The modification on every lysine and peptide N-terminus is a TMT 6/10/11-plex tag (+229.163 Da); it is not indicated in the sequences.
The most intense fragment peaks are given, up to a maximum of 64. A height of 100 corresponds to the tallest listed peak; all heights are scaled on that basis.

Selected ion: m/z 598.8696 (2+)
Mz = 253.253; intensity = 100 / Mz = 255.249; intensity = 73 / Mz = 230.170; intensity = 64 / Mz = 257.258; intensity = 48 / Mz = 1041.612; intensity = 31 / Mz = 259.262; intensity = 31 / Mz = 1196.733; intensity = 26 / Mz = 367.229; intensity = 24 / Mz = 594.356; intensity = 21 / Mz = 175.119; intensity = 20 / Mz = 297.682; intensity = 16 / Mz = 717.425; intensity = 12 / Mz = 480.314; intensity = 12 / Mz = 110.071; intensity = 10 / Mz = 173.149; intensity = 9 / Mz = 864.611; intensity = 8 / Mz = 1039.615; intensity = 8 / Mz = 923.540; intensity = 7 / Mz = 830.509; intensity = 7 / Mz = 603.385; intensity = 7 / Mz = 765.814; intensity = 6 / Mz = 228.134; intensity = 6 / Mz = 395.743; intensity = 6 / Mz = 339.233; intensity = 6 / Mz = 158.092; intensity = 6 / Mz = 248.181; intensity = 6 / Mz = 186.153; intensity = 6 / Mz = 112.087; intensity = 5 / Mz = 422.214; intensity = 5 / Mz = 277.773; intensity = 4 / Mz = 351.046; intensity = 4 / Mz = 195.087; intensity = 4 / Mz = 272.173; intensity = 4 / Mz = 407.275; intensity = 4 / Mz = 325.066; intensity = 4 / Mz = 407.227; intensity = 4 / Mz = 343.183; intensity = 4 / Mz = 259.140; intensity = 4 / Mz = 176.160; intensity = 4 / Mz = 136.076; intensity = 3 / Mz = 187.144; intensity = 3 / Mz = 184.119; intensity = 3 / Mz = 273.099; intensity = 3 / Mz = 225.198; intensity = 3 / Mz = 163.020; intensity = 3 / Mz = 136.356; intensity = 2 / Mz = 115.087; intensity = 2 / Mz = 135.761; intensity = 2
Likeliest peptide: HLNITLTR
P(correct): 95%
Formula: C50[13C]4H94N15[15N]O14
Calculated monoisotopic mass: 1195.7240 Da
Precursor mass error: +0.5 ppm
Share of listed intensity explained: 35%
Backbone bonds with an ion: 4 of 7
Observed mass: 1195.725 Da
Order not fixed by the main ion series: I4-T7
Fragment assignments:
| m/z | ion |
|---|---|
| 110.071 | imm. H |
| 112.087 | imm. R-NH3 |
| 158.092 | y1-NH3 |
| 175.119 | y1 |
| 230.170 | whole tag |
| 259.140 | y2-NH3 |
| 339.233 | a1 |
| 367.229 | b1 |
| 395.743 | b5-H2O^2 |
| 480.314 | b2 |
| 594.356 | b3 |
| 603.385 | y5 |
| 717.425 | y6 |
| 830.509 | y7 |
| 1196.733 | parent |

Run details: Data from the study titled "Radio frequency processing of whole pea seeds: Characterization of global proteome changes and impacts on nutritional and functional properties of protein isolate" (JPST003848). The specimen is from Lathyrus oleraceus subsp. oleraceus. The sample: material: seed protein isolate. The digestion used trypsin. Which instrument? Q Exactive.